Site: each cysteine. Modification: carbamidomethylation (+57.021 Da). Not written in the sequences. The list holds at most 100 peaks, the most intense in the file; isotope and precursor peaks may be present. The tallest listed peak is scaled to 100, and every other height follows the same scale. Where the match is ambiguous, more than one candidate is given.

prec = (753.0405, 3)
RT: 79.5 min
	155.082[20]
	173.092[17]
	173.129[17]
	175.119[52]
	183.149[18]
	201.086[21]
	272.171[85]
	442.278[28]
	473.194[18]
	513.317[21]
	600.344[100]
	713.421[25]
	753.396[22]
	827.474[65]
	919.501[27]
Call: IEDDIVM(+15.99)TEDGPVNLSAGIPR (fairly confident)
Molecular formula: C95H157N25O36S | Error: +2.3 ppm | Share of listed intensity explained: 77% | Observed mass: 2256.100 Da | Order not fixed by the main ion series: I1-D4, I5-V13, G18-I19
Assigned peaks: int(GP) at 155.082, y1 at 175.119, y2 at 272.171, y4 at 442.278, b4 at 473.194, y5 at 513.317, y6 at 600.344, y7 at 713.421, y8 at 827.474

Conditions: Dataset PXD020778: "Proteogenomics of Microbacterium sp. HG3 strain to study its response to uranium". Organism of origin: Microbacterium sp. Conditions of this sample: strain: HG3. Proteins were proteolysed with trypsin. The instrument in this experiment was Q Exactive HF.